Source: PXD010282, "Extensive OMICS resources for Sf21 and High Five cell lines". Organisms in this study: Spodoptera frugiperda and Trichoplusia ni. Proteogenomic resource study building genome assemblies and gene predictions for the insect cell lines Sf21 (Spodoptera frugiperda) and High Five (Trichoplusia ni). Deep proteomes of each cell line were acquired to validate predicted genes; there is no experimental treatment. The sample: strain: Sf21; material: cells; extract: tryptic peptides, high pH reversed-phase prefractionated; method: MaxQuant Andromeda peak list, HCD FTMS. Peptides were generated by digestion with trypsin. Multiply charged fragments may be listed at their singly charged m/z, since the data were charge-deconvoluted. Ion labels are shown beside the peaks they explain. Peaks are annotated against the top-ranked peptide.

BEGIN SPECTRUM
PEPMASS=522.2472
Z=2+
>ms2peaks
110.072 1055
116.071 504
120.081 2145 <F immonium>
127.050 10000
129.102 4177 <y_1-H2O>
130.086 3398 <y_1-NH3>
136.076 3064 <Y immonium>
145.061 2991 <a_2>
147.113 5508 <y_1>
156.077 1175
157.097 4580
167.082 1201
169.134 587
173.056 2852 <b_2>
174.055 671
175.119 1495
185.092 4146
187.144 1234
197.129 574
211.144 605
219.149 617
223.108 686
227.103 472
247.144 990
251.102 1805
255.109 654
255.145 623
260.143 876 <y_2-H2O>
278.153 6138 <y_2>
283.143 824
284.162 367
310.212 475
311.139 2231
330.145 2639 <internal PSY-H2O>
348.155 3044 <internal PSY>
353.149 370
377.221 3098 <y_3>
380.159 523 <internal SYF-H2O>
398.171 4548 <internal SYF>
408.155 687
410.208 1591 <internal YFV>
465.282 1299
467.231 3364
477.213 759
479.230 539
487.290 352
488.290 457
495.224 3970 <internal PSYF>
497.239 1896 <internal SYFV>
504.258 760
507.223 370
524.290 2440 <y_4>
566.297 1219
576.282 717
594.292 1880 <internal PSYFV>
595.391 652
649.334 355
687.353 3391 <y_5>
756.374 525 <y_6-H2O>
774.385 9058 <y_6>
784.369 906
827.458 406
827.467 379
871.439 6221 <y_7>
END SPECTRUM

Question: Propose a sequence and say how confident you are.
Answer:
  GDPSYFVMK (secure)

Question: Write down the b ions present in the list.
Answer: b2.